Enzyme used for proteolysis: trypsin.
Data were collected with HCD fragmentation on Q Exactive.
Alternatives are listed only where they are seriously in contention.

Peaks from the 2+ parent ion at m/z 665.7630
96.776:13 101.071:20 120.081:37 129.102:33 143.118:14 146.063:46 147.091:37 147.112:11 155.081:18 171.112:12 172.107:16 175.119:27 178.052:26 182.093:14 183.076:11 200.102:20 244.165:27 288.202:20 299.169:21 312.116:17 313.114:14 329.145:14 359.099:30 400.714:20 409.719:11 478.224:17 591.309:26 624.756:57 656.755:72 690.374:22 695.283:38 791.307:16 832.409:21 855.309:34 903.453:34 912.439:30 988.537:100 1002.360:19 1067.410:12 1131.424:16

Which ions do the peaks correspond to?
y1+ (147.112), y2+ (244.165), y6+ (695.283), y7+ (855.309), y9+ (1131.424), b2+ (200.102), b3+ (329.145), y1-H2O+ (129.102), b2-H2O+ (182.093), b2-NH3+ (183.076), b3-NH3+ (312.116), a1+ (101.071), a2+ (172.107), p-H2O++ (656.755), Imm-F (120.081)

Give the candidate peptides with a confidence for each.
QAEFC(+57.02)SM(+15.99)C(+57.02)GPK 0.99

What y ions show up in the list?
y1, y2, y6, y7 and y9.

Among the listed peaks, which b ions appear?
b2 and b3.

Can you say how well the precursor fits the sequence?
That is an error of -2.8 ppm, since the calculated m/z is 665.7649.